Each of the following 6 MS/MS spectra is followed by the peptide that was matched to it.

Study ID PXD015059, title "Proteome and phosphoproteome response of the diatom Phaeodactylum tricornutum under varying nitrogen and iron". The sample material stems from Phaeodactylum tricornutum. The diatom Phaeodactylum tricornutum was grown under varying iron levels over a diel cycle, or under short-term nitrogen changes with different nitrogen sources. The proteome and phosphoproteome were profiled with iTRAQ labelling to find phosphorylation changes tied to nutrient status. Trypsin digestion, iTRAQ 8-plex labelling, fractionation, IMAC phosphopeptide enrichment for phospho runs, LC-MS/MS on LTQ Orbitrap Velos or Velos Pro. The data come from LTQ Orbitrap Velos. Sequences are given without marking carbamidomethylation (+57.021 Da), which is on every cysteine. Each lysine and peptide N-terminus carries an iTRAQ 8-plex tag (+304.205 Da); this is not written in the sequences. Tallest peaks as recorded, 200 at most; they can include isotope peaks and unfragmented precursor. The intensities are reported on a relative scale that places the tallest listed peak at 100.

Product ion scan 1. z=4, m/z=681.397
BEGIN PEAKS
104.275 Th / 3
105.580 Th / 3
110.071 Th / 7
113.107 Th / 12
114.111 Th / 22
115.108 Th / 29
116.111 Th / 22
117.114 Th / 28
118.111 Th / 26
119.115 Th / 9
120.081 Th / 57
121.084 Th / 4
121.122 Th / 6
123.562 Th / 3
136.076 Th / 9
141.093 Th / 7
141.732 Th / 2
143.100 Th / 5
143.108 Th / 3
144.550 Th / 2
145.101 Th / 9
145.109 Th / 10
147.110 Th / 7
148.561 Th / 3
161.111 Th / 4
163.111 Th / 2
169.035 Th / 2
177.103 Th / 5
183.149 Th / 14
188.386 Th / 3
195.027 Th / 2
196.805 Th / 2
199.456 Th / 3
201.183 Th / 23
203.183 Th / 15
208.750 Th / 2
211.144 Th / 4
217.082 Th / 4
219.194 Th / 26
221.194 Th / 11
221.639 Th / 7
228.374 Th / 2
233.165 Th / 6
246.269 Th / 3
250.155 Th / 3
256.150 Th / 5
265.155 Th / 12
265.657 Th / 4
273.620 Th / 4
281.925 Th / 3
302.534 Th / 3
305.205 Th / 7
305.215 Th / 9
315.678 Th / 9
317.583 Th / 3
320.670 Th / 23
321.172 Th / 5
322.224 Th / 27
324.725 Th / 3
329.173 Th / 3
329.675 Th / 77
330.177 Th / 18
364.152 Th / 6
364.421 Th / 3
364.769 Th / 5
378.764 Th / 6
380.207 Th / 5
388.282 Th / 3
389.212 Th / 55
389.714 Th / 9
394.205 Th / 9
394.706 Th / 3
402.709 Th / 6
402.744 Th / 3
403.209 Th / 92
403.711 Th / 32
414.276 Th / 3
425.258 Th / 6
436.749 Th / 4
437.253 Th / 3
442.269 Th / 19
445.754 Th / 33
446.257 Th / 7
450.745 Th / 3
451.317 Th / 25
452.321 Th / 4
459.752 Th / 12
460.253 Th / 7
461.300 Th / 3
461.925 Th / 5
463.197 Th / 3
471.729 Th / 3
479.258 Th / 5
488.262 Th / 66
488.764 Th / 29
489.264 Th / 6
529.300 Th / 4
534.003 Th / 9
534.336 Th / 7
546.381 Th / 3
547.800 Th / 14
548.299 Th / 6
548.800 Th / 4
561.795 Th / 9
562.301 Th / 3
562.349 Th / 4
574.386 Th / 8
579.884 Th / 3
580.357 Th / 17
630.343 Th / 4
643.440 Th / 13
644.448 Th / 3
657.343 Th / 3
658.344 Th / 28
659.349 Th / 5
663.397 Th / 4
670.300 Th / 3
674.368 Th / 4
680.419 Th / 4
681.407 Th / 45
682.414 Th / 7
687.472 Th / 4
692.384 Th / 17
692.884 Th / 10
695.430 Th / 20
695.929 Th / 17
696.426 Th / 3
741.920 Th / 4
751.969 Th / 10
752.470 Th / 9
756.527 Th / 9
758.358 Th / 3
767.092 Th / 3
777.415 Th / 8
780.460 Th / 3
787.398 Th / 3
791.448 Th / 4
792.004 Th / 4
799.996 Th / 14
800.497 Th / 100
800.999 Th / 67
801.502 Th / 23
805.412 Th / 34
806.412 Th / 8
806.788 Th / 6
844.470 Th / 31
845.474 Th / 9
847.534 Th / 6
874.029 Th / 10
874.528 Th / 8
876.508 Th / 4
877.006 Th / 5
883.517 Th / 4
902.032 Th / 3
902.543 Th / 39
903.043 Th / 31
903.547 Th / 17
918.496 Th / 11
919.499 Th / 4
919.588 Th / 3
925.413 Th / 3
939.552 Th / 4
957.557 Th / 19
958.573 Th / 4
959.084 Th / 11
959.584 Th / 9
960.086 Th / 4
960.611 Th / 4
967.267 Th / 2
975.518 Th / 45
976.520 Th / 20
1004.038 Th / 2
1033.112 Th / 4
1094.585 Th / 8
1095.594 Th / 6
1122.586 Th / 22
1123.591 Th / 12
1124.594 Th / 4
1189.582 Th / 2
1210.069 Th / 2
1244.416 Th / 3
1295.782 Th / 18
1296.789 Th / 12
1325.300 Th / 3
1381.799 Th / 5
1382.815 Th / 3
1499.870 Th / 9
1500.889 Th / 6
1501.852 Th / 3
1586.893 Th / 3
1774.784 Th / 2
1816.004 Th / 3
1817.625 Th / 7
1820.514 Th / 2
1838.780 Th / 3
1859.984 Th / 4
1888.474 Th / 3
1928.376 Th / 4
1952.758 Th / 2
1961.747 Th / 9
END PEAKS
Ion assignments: 800.497 y8++, 403.209 b4++, 329.675 b3++, 800.999 y8++ isotope, 488.262 b6++, 975.518 b6, 902.543 y10++, 805.412 b4, 403.711 b4++ isotope, 903.043 y10++ isotope, 844.470 y4, 488.764 b6++ isotope, 115.108 reporter ion, 117.114 reporter ion, 658.344 b3, 118.111 reporter ion, 451.317 y1, 320.670 b3-H2O++, 801.502 y8++ 2nd isotope, 116.111 reporter ion, 1122.586 b7, 114.111 reporter ion, 695.430 y6++, 976.520 b6 isotope, 957.557 y5, 442.269 b1, 330.177 b3++ isotope, 580.357 y2, 695.929 y6++ isotope, 903.547 y10++ 2nd isotope, 183.149 int. PI-CO, 643.440 int. PIK, 1123.591 b7 isotope, 113.107 reporter ion, 265.155 b2++, 459.752 b5++, 959.084 y11++, 918.496 b5, 751.969 y7++, 874.029 y9++, 119.115 reporter ion, 394.205 b4-H2O++, 561.795 b7++, 959.584 y11++ isotope, 136.076 Y immonium, 305.215 intact tag, 534.003 y8+++, 845.474 y4 isotope, 756.527 int. PIKL, 752.470 y7++ isotope, 806.412 b4 isotope, 1094.585 a7, 874.528 y9++ isotope, 777.415 a4, 221.639 b1++, 110.071 H immonium, 460.253 b5++ isotope, 534.336 y8+++ isotope, 121.122 reporter ion, 489.264 b6++ 2nd isotope, 364.152 int. SEF, 1095.594 a7 isotope, 479.258 b6-H2O++, 256.150 b2-H2O++, 659.349 b3 isotope, 321.172 b3-H2O++ isotope, 562.349 y2-H2O, 529.300 b2, 217.082 int. SE, 939.552 b11++, 211.144 int. PI, 663.397 y3-H2O, 265.657 b2++ isotope, 958.573 y5 isotope, 1124.594 b7 2nd isotope, 452.321 y1 isotope, 919.499 b5 isotope, 960.086 y11++ 2nd isotope, 919.588 int. PIKLY, 787.398 b4-H2O, 696.426 y6++ 2nd isotope, 414.276 a1, 450.745 b5-H2O++, 562.301 b7++ isotope, 394.706 b4-H2O++ isotope, 644.448 int. PIK isotope
Match: HSEFIGFPIKLYTEK as its M+1 isotope (99%)
Calculated mass: 2720.5670 Da | Bond coverage: 13 of 14 | Measured neutral mass: 2721.559 Da (M+1 peak)

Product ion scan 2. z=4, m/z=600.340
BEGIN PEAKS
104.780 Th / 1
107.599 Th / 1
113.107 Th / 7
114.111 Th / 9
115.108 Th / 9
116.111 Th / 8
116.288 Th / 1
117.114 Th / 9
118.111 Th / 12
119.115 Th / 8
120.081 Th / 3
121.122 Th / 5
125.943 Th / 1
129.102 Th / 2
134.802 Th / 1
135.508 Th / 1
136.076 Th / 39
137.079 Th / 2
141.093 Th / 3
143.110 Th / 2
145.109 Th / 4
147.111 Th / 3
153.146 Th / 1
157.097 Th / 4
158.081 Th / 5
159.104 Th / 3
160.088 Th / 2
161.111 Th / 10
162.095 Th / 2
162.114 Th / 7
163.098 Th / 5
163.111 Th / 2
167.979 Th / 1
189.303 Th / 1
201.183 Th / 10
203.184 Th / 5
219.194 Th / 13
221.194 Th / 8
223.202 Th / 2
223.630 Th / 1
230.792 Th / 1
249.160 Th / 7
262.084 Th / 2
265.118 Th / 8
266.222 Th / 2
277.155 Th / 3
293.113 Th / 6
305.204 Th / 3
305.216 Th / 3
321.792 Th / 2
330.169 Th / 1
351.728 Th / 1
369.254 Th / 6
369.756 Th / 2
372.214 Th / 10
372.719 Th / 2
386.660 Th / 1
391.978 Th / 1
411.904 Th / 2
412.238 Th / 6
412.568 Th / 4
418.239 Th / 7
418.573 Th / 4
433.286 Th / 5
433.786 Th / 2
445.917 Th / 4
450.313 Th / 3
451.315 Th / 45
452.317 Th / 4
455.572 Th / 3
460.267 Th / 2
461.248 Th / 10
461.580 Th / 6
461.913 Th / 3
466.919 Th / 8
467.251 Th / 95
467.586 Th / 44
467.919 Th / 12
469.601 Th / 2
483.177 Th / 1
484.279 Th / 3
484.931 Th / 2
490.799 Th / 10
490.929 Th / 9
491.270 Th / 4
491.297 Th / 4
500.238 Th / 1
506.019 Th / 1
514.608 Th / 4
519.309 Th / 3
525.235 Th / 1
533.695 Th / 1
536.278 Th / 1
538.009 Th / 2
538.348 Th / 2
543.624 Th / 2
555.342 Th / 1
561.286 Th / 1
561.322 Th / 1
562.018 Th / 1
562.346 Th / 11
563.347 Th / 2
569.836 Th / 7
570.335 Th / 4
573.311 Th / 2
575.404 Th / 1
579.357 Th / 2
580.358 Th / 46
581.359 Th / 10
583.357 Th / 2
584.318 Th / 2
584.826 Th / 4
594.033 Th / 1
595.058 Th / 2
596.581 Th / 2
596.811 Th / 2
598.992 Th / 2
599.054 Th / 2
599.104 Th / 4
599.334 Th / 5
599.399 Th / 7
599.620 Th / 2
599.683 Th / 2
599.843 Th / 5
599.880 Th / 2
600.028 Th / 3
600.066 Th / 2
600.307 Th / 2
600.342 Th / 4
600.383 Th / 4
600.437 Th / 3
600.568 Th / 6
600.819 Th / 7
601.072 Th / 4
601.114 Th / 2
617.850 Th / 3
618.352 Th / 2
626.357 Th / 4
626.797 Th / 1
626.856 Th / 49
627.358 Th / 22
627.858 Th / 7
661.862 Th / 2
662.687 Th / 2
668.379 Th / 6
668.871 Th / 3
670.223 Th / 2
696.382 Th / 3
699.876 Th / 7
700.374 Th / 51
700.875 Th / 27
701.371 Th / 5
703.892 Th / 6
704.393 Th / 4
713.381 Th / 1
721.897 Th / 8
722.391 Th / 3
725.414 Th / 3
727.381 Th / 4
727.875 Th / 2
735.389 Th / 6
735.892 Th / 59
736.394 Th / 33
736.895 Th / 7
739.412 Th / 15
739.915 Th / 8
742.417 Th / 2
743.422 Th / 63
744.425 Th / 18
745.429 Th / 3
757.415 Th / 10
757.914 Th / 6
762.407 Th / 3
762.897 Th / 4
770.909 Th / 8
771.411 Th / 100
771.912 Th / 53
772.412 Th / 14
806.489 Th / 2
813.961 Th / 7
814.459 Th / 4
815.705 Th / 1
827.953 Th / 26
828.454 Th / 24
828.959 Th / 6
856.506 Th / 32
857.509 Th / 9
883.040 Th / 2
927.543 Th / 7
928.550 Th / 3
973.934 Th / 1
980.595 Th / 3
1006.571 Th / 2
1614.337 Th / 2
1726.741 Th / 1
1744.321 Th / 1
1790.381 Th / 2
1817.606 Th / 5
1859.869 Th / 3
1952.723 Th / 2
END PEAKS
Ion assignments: 771.411 b9++, 743.422 y3, 735.892 b8++, 771.912 b9++ isotope, 700.374 b7++, 626.856 b6++, 580.358 y2, 451.315 y1, 136.076 Y immonium, 736.394 b8++ isotope, 856.506 y4, 700.875 b7++ isotope, 827.953 b10++, 828.454 b10++ isotope, 627.358 b6++ isotope, 744.425 y3 isotope, 772.412 b9++ 2nd isotope, 118.111 reporter ion, 562.346 y2-H2O, 372.214 y3++, 581.359 y2 isotope, 490.799 b3++, 114.111 reporter ion, 117.114 reporter ion, 857.509 y4 isotope, 115.108 reporter ion, 265.118 int. YE-CO, 116.111 reporter ion, 119.115 reporter ion, 113.107 reporter ion, 569.836 b5++, 927.543 y5, 627.858 b6++ 2nd isotope, 736.895 b8++ 2nd isotope, 249.160 int. LY-CO, 828.959 b10++ 2nd isotope, 369.254 b1++, 293.113 int. YE, 433.286 b2++, 121.122 reporter ion, 701.371 b7++ 2nd isotope, 491.297 b3++ isotope, 452.317 y1 isotope, 762.897 b9-NH3++, 570.335 b5++ isotope, 727.381 b8-NH3++, 305.216 intact tag, 277.155 int. LY, 519.309 b4++, 617.850 b6-H2O++, 928.550 y5 isotope, 725.414 y3-H2O, 745.429 y3 2nd isotope, 980.595 b3, 762.407 b9-H2O++, 369.756 b1++ isotope, 727.875 b8-NH3++ isotope, 618.352 b6-H2O++ isotope, 563.347 y2-H2O isotope, 433.786 b2++ isotope, 137.079 Y immonium isotope, 372.719 y3++ isotope, 262.084 int. NM(ox), 573.311 y7++, 561.322 b5-NH3++
Match: KQDGTNM(ox)AALYEK as its M+1 isotope (99%)
Calculated mass: 2396.3138 Da | Bond coverage: 12 of 12 | Measured neutral mass: 2397.331 Da (M+1 peak)

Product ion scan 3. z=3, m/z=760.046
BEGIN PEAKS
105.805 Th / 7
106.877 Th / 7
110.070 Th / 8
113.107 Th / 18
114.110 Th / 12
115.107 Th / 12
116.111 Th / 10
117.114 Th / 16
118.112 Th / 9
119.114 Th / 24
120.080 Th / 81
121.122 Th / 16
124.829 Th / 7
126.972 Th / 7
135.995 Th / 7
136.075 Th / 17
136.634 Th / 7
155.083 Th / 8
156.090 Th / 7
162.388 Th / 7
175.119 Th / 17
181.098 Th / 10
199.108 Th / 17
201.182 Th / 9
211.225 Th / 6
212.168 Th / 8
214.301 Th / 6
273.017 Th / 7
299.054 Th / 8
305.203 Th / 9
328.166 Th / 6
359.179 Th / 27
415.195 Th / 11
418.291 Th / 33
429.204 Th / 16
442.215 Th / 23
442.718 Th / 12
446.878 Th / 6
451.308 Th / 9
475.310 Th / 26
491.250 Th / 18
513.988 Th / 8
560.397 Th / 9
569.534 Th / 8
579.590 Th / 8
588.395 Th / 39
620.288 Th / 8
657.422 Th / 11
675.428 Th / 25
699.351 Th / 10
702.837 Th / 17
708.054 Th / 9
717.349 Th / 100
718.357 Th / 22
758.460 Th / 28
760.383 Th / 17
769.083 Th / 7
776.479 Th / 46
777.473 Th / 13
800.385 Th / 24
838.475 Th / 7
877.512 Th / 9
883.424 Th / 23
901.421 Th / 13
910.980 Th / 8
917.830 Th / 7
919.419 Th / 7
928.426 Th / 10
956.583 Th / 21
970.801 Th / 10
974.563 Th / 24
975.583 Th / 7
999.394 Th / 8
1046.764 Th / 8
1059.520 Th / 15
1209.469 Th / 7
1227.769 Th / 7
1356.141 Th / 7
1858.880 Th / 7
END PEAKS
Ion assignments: 717.349 y6, 776.479 b5, 588.395 b3, 418.291 b1, 359.179 y6++, 475.310 b2, 675.428 b4, 119.114 reporter ion, 800.385 y7-H3PO4, 974.563 b7, 718.357 y6 isotope, 956.583 b7-H2O, 491.250 y4, 113.107 reporter ion, 175.119 y1, 702.837 y13-H3PO4++, 199.108 int. TP, 117.114 reporter ion, 121.122 reporter ion, 1059.520 y10-H3PO4, 777.473 b5 isotope, 901.421 y8-H3PO4, 114.110 reporter ion, 115.107 reporter ion, 657.422 b4-H2O, 181.098 int. TP-H2O, 116.111 reporter ion, 699.351 y6-H2O, 305.203 intact tag, 118.112 reporter ion, 560.397 a3, 620.288 y5, 999.394 y8
Match: IGISTPTFSATT(ph)PESTQR (95%)
Calculated mass: 2277.1197 Da | Bond coverage: 11 of 17 | Measured neutral mass: 2277.116 Da

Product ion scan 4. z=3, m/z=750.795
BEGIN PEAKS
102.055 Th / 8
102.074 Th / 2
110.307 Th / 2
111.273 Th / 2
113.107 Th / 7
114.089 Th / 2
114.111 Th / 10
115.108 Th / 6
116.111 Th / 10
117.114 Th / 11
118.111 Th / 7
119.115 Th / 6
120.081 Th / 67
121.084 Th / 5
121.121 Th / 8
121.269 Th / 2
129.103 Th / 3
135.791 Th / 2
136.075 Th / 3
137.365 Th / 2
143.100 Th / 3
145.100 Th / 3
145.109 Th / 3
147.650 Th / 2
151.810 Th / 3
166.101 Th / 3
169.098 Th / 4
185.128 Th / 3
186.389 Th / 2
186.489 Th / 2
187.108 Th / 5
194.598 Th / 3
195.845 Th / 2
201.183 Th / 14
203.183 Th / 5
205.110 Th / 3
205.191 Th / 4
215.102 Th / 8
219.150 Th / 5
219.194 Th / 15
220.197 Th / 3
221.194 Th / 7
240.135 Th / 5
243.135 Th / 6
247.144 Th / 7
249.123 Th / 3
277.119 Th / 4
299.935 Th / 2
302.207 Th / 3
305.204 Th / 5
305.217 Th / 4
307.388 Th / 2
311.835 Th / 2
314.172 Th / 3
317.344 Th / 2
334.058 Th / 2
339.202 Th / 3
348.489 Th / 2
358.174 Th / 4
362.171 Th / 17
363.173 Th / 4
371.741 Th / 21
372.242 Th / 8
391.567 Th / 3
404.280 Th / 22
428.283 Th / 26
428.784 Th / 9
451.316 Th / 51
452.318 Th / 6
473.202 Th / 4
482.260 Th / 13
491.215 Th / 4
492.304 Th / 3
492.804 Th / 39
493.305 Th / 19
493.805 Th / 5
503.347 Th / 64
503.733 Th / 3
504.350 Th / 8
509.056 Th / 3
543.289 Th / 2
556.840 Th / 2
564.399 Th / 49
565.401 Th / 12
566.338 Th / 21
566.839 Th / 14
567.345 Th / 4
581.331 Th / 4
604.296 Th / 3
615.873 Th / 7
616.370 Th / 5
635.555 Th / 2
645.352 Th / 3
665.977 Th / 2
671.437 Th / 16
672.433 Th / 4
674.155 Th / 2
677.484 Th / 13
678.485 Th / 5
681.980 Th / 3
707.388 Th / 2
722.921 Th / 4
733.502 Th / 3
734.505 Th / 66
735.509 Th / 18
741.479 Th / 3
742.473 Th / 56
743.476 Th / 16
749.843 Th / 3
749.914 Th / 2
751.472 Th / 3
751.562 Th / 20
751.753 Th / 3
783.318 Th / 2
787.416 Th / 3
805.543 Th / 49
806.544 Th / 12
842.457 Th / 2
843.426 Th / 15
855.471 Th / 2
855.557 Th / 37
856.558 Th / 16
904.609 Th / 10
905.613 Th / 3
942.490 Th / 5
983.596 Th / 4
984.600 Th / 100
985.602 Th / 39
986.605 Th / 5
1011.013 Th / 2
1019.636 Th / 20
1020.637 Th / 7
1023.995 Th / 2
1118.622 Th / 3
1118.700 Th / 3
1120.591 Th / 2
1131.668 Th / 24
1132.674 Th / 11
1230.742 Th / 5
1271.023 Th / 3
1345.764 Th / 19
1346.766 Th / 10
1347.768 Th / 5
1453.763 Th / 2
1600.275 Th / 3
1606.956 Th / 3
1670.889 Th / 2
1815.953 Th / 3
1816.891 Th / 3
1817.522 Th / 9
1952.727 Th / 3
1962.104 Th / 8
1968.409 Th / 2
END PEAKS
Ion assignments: 984.600 b7, 734.505 y4, 503.347 b2, 742.473 b5, 451.316 y1, 805.543 y5, 564.399 y2, 985.602 b7 isotope, 855.557 b6, 1131.668 b8, 404.280 b1, 1019.636 y7, 1345.764 b10, 735.509 y4 isotope, 362.171 int. FVD, 743.476 b5 isotope, 671.437 b4, 856.558 b6 isotope, 677.484 y3, 482.260 int. PAALE, 565.401 y2 isotope, 806.544 y5 isotope, 1132.674 b8 isotope, 117.114 reporter ion, 1346.766 b10 isotope, 116.111 reporter ion, 114.111 reporter ion, 904.609 y6, 102.055 E immonium, 504.350 b2 isotope, 121.121 reporter ion, 215.102 int. VD, 247.144 int. FV, 1020.637 y7 isotope, 118.111 reporter ion, 113.107 reporter ion, 243.135 int. LE, 119.115 reporter ion, 452.318 y1 isotope, 115.108 reporter ion, 986.605 b7 2nd isotope, 678.485 y3 isotope, 1230.742 b9, 219.150 int. FV-CO, 1347.768 b10 2nd isotope, 240.135 int. PAA, 187.108 int. VD-CO, 491.215 int. EFVD, 277.119 int. EF, 672.433 b4 isotope, 169.098 int. PA, 305.217 intact tag, 363.173 int. FVD isotope, 249.123 int. EF-CO, 905.613 y6 isotope, 314.172 int. ALE, 185.128 int. AL, 1118.700 y8, 339.202 int. VPAA
Match: VVPAALEFVDVAGLIK as its M+1 isotope (99%)
Calculated mass: 2248.3656 Da | Bond coverage: 14 of 15 | Measured neutral mass: 2249.363 Da (M+1 peak)

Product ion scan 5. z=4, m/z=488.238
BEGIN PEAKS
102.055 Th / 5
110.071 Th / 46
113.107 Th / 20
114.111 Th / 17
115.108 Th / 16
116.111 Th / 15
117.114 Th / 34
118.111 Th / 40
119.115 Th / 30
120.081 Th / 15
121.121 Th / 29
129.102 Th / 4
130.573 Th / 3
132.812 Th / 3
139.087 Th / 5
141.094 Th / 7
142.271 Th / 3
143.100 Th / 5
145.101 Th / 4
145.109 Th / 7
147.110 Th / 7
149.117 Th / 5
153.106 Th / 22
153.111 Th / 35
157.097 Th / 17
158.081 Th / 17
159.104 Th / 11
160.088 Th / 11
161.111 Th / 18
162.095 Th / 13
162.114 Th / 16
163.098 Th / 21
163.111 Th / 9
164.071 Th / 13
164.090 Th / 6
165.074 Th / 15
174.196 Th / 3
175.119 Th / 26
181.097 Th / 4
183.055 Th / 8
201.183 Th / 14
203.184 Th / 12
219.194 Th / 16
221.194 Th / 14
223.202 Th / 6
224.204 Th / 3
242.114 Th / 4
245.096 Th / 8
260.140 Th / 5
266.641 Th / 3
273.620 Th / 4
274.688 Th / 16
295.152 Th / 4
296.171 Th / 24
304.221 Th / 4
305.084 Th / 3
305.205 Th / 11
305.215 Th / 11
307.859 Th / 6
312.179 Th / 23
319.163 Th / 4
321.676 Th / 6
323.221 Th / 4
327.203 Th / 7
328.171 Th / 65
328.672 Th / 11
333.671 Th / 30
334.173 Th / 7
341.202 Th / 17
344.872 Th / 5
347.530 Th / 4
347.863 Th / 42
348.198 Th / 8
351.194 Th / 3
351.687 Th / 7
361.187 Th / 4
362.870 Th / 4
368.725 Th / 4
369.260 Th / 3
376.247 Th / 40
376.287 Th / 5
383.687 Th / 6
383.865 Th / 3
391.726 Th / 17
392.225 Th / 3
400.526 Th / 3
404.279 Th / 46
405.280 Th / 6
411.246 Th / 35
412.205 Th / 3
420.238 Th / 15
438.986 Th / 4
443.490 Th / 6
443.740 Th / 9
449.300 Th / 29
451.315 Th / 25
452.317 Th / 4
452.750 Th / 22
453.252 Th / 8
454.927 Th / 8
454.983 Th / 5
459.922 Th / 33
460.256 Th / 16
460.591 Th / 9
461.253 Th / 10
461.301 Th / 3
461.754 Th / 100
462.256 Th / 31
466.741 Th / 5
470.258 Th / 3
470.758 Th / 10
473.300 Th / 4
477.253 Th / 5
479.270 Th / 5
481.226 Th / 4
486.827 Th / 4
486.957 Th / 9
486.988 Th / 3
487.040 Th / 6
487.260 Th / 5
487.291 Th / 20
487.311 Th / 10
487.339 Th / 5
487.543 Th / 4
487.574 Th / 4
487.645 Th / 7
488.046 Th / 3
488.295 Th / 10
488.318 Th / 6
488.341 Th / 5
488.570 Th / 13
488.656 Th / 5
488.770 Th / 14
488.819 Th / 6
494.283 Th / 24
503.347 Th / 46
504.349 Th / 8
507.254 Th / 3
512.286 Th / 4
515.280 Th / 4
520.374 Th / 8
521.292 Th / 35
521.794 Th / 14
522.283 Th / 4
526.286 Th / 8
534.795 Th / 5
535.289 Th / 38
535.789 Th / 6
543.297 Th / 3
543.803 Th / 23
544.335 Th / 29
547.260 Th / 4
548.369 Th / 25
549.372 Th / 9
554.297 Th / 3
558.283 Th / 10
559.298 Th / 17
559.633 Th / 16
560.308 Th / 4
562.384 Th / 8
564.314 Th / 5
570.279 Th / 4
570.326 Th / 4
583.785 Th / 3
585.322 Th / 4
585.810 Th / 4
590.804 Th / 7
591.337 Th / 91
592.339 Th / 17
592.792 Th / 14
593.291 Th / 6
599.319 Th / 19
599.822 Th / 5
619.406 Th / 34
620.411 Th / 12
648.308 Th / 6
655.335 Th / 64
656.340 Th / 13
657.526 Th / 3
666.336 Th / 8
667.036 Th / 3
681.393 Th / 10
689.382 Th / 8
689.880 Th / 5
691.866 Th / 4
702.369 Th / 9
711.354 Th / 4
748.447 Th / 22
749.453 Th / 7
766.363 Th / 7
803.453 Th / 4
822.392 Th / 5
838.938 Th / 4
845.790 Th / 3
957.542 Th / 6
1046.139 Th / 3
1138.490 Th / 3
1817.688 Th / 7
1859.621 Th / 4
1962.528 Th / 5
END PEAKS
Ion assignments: 461.754 b7-H3PO4++, 591.337 y5-CH4SO, 328.171 y5++, 655.335 y5, 110.071 H immonium, 376.247 b1, 118.111 reporter ion, 535.289 b8-H3PO4++, 411.246 y3, 117.114 reporter ion, 462.256 b7-H3PO4++ isotope, 119.115 reporter ion, 121.121 reporter ion, 544.335 b3, 175.119 y1, 296.171 y5-CH4SO++, 494.283 y4-CH4SO, 312.179 y2, 113.107 reporter ion, 599.319 b9-H3PO4++, 592.339 y5-CH4SO isotope, 114.111 reporter ion, 391.726 b5++, 341.202 b4++, 115.108 reporter ion, 116.111 reporter ion, 420.238 b6++, 656.340 y5 isotope, 328.672 y5++ isotope, 305.215 intact tag, 681.393 b4, 558.283 y4, 766.363 y6-NH3, 535.789 b8-H3PO4++ isotope, 383.687 y6-NH3++, 648.308 b9++, 599.822 b9-H3PO4++ isotope, 473.300 b2, 481.226 int. PM(ox)VH, 295.152 y2-NH3, 392.225 b5++ isotope, 507.254 y8-H3PO4++
Match: APAHTGT(ph)FQPM(ox)VHR (98%)
Calculated mass: 1948.9286 Da | Bond coverage: 11 of 13 | Measured neutral mass: 1948.923 Da

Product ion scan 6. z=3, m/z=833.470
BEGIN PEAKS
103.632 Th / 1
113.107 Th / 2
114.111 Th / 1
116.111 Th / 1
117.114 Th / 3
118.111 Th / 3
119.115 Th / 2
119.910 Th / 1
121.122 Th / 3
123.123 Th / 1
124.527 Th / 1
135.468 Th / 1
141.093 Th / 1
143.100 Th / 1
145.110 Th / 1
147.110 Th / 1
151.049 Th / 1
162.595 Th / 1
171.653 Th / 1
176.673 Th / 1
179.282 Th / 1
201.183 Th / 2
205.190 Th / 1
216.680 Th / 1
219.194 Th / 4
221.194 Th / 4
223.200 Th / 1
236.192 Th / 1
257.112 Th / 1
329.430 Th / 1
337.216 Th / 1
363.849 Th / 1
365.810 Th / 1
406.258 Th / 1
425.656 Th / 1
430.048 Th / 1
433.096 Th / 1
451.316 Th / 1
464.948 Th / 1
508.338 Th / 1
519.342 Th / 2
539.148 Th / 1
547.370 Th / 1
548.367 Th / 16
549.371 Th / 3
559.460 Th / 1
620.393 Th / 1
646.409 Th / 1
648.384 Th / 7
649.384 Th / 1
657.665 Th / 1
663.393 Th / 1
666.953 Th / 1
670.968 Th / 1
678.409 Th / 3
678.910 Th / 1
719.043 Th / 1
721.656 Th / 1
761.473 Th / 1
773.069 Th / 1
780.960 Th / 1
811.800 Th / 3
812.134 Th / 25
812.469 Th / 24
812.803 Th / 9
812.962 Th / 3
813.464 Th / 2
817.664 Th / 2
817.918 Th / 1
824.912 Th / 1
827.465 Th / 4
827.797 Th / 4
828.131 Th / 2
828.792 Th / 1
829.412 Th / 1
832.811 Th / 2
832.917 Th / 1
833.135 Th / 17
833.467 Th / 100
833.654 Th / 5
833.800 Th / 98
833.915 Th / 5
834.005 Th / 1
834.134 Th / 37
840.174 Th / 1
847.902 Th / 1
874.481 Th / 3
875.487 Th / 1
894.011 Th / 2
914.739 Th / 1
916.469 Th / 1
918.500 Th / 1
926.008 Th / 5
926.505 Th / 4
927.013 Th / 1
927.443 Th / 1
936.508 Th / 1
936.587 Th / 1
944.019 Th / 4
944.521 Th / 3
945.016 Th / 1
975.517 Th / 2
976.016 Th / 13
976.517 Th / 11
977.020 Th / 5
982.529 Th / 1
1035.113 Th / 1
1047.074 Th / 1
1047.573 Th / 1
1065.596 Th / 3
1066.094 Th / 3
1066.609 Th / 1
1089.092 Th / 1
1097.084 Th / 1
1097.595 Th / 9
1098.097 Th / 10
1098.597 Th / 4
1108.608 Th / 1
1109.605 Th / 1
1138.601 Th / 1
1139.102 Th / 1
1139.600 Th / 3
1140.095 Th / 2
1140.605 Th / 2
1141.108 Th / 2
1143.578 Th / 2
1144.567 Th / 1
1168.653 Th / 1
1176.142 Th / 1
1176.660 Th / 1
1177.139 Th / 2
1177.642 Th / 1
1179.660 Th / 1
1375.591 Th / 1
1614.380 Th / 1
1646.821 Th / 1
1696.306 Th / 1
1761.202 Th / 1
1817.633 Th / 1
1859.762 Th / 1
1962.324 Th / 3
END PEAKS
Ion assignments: 833.467 prec+++, 833.800 prec+++ isotope, 834.134 prec+++ 2nd isotope, 812.134 prec-CH4SO+++, 812.469 prec-CH4SO+++ isotope, 548.367 y2, 976.016 b12++, 976.517 b12++ isotope, 812.803 prec-CH4SO+++ 2nd isotope, 648.384 b3, 977.020 b12++ 2nd isotope, 926.008 y11++, 926.505 y11++ isotope, 827.797 prec-H2O+++ isotope, 827.465 prec-H2O+++, 118.111 reporter ion, 117.114 reporter ion, 874.481 b5, 678.409 y6++, 121.122 reporter ion, 549.371 y2 isotope, 828.131 prec-H2O+++ 2nd isotope, 519.342 b2, 119.115 reporter ion, 1143.578 b8, 894.011 y11-CH4SO++, 113.107 reporter ion, 663.393 y3, 406.258 b1, 1047.573 y13++ isotope, 927.013 y11++ 2nd isotope, 114.111 reporter ion, 649.384 b3 isotope, 646.409 y6-CH4SO++, 1144.567 b8 isotope, 1047.074 y13++, 875.487 b5 isotope, 678.910 y6++ isotope, 918.500 b11++, 116.111 reporter ion, 620.393 a3, 451.316 y1
Match: TLEPEPGDM(ox)LKDPK (99%)
Calculated mass: 2497.3866 Da | Bond coverage: 8 of 13 | Measured neutral mass: 2497.388 Da